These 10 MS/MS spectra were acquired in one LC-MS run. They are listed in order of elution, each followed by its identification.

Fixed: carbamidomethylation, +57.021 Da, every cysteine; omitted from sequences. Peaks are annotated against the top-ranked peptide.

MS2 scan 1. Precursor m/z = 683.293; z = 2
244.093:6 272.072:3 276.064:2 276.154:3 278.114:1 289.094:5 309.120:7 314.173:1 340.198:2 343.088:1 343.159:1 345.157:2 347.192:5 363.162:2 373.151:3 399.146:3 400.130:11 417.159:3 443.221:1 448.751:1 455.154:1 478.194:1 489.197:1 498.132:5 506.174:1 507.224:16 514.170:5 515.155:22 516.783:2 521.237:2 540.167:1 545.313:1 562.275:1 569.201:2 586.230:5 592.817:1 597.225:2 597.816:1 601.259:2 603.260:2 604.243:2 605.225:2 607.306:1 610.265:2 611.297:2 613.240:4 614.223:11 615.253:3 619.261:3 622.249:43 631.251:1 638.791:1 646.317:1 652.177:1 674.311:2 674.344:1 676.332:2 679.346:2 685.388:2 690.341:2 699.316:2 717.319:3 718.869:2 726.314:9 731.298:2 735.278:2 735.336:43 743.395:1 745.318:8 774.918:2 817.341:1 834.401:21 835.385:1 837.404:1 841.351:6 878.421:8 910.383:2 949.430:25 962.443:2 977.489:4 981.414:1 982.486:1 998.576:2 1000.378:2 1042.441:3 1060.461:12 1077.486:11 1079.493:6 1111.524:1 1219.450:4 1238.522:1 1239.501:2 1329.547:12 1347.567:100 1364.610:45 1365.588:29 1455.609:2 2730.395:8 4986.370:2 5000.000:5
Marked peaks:
276.15,y2
347.19,y3
507.22,y4
622.25,y5
735.34,y6
834.40,y7
949.43,y8
1077.49,y9
619.26,y10^2
289.09,b2
417.16,b3
631.25,b5
1219.45,b10
604.24,y5-H2O
605.23,y5-NH3
717.32,y6-H2O
1060.46,y9-NH3
610.27,y10-H2O^2
272.07,b2-NH3
399.15,b3-H2O
400.13,b3-NH3
514.17,b4-H2O
515.16,b4-NH3
613.24,b5-H2O
614.22,b5-NH3
726.31,b6-H2O
841.35,b7-H2O
244.09,internal-QD
276.06,internal-DC
343.16,internal-QDV
Likeliest peptide: QCQDVLDCAEK [secure, 99%]
Modified residues: only the fixed ones
Formula: C53H88N16O22S2
Matched intensity: 46%
Observed mass: 1364.571 Da

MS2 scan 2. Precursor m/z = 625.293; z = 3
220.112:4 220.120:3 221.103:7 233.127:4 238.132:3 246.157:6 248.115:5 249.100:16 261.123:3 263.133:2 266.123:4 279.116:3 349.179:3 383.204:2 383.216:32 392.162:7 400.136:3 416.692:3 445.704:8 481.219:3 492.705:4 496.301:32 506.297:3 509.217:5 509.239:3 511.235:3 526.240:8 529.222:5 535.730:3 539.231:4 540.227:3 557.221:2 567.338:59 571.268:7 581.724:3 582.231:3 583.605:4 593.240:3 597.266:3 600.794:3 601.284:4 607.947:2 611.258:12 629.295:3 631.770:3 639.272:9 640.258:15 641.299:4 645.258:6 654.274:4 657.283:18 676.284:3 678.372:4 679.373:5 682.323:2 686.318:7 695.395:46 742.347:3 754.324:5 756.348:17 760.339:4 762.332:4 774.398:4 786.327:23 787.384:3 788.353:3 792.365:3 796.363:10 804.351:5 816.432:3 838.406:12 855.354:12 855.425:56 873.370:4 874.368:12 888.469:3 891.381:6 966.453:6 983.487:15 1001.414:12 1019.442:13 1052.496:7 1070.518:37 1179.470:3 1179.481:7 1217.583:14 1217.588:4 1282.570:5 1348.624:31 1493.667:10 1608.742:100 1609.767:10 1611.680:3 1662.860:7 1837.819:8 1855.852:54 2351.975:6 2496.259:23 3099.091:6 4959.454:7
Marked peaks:
246.16,y2
383.22,y3
496.30,y4
567.34,y5
695.40,y6
855.43,y7
983.49,y8
1070.52,y9
1217.58,y10
1348.62,y11
756.35,y12^2
1608.74,y13
266.12,b2
526.24,b4
657.28,b5
804.35,b6
891.38,b7
1019.44,b8
1179.47,b9
654.27,b10^2
678.37,y6-NH3
838.41,y7-NH3
966.45,y8-NH3
1052.50,y9-H2O
1493.67,y12-H2O
796.36,y13-NH3^2
248.12,b2-H2O
249.10,b2-NH3
509.22,b4-NH3
639.27,b5-H2O
640.26,b5-NH3
873.37,b7-H2O
581.72,b9-NH3^2
645.26,b10-H2O^2
1611.68,b13-NH3
238.13,a2
233.13,internal-PY-CO
261.12,internal-PY
279.12,internal-MF
392.16,internal-PYM
529.22,internal-HPYM
539.23,internal-PYMF
754.32,internal-PYMFSQ
Likeliest peptide: QHPYMFSQCQAIHAR [secure, 99%]
Modified residues: only the fixed ones
Formula: C81H120N26O22S2
Matched intensity: 65%
Observed mass: 1872.857 Da

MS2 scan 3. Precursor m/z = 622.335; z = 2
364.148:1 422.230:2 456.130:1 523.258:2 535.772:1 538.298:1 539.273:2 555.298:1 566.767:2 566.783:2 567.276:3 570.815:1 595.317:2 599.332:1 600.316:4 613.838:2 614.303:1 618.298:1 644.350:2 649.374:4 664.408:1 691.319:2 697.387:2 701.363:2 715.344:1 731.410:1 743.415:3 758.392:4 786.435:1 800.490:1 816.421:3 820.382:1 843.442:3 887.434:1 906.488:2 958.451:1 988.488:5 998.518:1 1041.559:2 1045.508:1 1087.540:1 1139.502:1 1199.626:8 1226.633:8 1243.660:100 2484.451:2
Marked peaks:
600.32,y4
701.36,y5
887.43,y6
988.49,y7
1087.54,y8
644.35,b5
743.42,b6
906.49,b7
535.77,y8-NH3^2
1243.66,prec
Likeliest peptide: RVTWTVYYR [probable, 90%]
Modified residues: none
Formula: C59H86N16O14
Matched intensity: 61%
Observed mass: 1242.655 Da

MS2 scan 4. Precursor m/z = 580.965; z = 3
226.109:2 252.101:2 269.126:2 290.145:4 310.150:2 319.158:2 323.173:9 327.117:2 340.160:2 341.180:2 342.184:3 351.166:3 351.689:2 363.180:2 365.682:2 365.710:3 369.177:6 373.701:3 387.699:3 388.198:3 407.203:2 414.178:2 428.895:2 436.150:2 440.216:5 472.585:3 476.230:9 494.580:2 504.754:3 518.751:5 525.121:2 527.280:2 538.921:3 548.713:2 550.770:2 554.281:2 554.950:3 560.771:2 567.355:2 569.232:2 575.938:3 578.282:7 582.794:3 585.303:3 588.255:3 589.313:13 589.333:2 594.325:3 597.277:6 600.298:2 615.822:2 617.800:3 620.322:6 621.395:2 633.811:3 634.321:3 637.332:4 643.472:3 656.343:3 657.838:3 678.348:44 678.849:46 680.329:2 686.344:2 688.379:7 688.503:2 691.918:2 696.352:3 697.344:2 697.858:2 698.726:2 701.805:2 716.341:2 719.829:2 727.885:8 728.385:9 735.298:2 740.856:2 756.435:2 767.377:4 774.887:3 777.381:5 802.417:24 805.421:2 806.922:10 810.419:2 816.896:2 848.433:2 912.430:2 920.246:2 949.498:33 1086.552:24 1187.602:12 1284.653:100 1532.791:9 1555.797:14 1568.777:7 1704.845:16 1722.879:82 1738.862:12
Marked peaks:
290.15,y2
476.23,y3
589.31,y4
688.38,y5
802.42,y6
949.50,y7
1086.55,y8
1187.60,y9
1284.65,y10
678.35,y11^2
727.89,y12^2
1555.80,y13
806.92,y14^2
585.30,y9-H2O^2
633.81,y10-H2O^2
634.32,y10-NH3^2
269.13,b3-H2O
369.18,b4-NH3
440.22,b5-NH3
637.33,b7-H2O
387.70,b8-H2O^2
388.20,b8-NH3^2
518.75,b10-NH3^2
774.89,b14-H2O^2
407.20,internal-APTH
597.28,internal-PTHFN
696.35,internal-PTHFNV
678.85,y11^2 isotope
728.39,y12^2 isotope
Likeliest peptide: QGTVAPTHFNVIWDR [secure, 99%]
Modified residues: none
Formula: C79H117N23O22
Matched intensity: 58%
Observed mass: 1739.873 Da

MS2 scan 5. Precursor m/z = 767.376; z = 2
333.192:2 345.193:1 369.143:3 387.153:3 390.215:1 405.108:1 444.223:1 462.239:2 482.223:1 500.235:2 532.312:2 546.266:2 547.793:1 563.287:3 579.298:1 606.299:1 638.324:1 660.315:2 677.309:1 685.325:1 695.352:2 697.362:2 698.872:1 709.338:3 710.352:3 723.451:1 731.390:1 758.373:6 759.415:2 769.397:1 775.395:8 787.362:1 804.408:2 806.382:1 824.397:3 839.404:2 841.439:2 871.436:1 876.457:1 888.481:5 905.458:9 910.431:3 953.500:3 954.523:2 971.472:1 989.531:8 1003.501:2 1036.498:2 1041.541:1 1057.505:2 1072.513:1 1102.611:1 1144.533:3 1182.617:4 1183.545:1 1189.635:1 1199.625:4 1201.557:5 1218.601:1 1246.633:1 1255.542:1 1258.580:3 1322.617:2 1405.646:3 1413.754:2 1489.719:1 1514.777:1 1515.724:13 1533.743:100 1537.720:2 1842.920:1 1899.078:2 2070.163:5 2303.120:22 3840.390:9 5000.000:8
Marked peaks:
333.19,y2
462.24,y3
563.29,y4
710.35,y5
839.40,y6
910.43,y7
1057.51,y8
1144.53,y9
1258.58,y10
1405.65,y11
390.22,b3
695.35,b6
824.40,b7
971.47,b8
1072.51,b9
1201.56,b10
444.22,y3-H2O
546.27,y4-NH3
606.30,b5-H2O
806.38,b7-H2O
1183.55,b10-H2O
685.33,b11-H2O^2
758.37,prec-H2O^2
1533.74,prec
Likeliest peptide: KFNSFAEFTEWK [secure, 99%]
Modified residues: none
Formula: C74H100N16O20
Matched intensity: 49%
Observed mass: 1532.737 Da

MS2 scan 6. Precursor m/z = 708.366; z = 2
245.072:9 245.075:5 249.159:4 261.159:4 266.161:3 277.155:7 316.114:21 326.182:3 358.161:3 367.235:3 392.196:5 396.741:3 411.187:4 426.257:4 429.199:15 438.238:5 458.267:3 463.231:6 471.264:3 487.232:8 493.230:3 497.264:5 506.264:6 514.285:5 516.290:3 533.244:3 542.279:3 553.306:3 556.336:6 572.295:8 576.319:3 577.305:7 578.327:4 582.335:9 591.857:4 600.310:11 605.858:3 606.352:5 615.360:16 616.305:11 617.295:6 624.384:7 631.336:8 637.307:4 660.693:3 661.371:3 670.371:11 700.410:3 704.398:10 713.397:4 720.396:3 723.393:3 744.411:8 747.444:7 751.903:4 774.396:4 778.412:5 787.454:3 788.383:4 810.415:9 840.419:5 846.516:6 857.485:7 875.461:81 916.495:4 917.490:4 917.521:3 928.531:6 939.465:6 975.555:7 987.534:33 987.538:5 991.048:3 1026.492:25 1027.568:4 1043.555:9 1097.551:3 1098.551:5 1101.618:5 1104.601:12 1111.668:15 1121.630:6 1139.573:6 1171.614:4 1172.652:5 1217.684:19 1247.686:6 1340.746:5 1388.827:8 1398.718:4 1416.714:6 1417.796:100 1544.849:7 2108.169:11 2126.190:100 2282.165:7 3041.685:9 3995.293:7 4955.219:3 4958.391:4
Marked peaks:
261.16,y2
392.20,y3
463.23,y4
576.32,y5
723.39,y6
810.42,y7
939.47,y8
1026.49,y9
1139.57,y10
277.16,b2
840.42,b7
249.16,a2
Likeliest peptide: LYLSESFLAMNK [probable, 90%]
Modified residues: none
Formula: C65H102N14O19S
Matched intensity: 9%
Observed mass: 1414.717 Da
Likely also present: LMQDALEPFVPR (2+), giving y5 615.36, y7 857.49, y8 928.53, y9 1043.56, y10 1171.61

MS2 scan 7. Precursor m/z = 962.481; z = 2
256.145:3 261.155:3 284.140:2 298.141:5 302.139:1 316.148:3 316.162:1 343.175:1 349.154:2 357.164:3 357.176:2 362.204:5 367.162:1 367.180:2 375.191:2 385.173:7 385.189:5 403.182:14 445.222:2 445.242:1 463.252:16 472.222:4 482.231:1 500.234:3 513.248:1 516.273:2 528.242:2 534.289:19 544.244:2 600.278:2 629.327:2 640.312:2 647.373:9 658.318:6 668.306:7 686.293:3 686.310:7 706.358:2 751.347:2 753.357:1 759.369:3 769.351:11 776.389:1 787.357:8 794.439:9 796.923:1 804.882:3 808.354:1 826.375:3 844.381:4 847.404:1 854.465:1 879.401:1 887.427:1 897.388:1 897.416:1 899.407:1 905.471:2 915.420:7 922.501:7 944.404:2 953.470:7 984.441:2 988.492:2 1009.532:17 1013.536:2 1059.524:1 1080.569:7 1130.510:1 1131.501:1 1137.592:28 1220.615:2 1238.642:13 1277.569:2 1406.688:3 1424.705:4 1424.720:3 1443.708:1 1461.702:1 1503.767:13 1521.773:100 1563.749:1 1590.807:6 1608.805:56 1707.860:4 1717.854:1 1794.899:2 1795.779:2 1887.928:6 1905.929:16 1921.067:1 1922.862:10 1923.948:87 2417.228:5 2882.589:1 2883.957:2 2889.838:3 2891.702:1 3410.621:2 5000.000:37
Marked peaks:
261.16,y2
362.20,y3
463.25,y4
534.29,y5
647.37,y6
794.44,y7
922.50,y8
1009.53,y9
1080.57,y10
1137.59,y11
1238.64,y12
1424.72,y13
1521.77,y14
1608.81,y15
1707.86,y16
1794.90,y17
316.15,b3
403.18,b4
500.23,b5
686.31,b6
787.36,b7
844.38,b8
915.42,b9
1130.51,b11
1277.57,b12
1461.70,b14
445.24,y4-H2O
516.27,y5-H2O
905.47,y8-NH3
1220.62,y12-H2O
1406.69,y13-H2O
1503.77,y14-H2O
1590.81,y15-H2O
298.14,b3-H2O
385.17,b4-H2O
482.23,b5-H2O
668.31,b6-H2O
769.35,b7-H2O
826.38,b8-H2O
897.42,b9-H2O
984.44,b10-H2O
1443.71,b14-H2O
658.32,a6
759.37,a7
887.43,a9
953.47,prec-H2O^2
1923.95,prec
256.15,internal-PW-CO
284.14,internal-PW
367.18,internal-PWT-H2O
385.19,internal-PWT
472.22,internal-SPWT
513.25,internal-PWTGA
600.28,internal-PWTGAS
Likeliest peptide: ESVSPWTGASQFLATTNK [secure, 99%]
Modified residues: none
Formula: C85H130N22O29
Matched intensity: 79%
Observed mass: 1922.947 Da

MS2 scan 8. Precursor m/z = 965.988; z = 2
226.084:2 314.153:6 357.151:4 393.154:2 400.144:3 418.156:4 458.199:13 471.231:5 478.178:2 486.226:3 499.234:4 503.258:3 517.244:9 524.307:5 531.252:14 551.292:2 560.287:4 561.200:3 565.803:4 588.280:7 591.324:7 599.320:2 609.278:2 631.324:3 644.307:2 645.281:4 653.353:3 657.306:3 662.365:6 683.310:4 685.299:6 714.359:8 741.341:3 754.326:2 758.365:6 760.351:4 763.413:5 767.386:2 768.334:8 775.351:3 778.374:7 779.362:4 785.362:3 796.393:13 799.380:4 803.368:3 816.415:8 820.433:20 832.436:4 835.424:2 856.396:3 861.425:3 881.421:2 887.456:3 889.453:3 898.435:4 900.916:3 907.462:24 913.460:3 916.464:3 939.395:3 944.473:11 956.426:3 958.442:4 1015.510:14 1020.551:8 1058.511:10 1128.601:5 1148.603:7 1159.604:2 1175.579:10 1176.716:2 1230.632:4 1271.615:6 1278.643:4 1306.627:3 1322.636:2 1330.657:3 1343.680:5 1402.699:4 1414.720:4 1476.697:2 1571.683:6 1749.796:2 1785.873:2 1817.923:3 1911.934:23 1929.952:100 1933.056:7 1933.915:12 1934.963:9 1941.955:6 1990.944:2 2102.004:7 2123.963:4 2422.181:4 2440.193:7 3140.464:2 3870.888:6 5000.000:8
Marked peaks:
524.31,y4
653.35,y5
816.42,y6
887.46,y7
944.47,y8
1015.51,y9
1128.60,y10
1343.68,y12
1414.72,y13
517.24,b5
588.28,b6
803.37,b8
916.46,b9
799.38,y6-NH3
499.23,b5-H2O
685.30,b7-NH3
785.36,b8-H2O
898.44,b9-H2O
560.29,a6
Likeliest peptide: IGSCVANTLAGAYEYLTK [secure, 99%]
Modified residues: only the fixed ones
Formula: C85H135N21O28S
Matched intensity: 16%
Observed mass: 1929.961 Da
Likely also present: NQNTPQLCPYGLYAEQLSGTAFTAPR (3+), giving b3 357.15, b4 458.20, y5 591.32, y6 662.37, b6 683.31, y7 763.41, b7 796.39, y8 820.43, y9 907.46, b8 956.43, y10 1020.55, y11 1148.60, b15 1749.80, b17 1990.94, y19 2102.00, y22 2440.19

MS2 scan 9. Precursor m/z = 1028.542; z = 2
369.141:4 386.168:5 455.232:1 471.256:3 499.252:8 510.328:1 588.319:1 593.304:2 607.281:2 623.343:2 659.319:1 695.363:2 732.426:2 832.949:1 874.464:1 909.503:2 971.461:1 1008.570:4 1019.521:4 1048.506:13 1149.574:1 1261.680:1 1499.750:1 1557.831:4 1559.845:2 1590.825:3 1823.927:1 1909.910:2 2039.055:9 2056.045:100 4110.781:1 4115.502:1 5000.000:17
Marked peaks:
588.32,y5
1048.51,y9
1557.83,y14
386.17,b3
499.25,b4
695.36,b6
909.50,b8
1008.57,b9
369.14,b3-NH3
471.26,a4
1019.52,prec-H2O^2
510.33,internal-PVTLV
Likeliest peptide: QEQIPVTLVPTFDGDQLR [probable, 90%]
Modified residues: none
Formula: C91H146N24O30
Matched intensity: 25%
Observed mass: 2055.069 Da

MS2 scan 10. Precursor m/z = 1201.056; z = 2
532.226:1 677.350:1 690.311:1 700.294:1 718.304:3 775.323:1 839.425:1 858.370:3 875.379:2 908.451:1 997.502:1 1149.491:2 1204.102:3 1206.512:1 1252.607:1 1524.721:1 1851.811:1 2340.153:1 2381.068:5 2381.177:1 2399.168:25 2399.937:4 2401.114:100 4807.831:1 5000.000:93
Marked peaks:
532.23,b5
718.30,b6
775.32,b7
1149.49,b10
1206.51,b11
700.29,b6-H2O
858.37,b8-H2O
690.31,a6
2401.11,prec
Likeliest peptide: ISSDEWGTCLGLDKDDMAFLK [probable, 90%]
Modified residues: only the fixed ones
Formula: C104H161N25O36S2
Matched intensity: 44%
Observed mass: 2400.097 Da

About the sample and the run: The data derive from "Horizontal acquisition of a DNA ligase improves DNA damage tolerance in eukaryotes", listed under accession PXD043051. In terms of species, the sample is from Adineta vaga. Sample details: material: whole animal soluble protein extract. Digestion of the proteins employed trypsin. These spectra were measured on timsTOF Pro.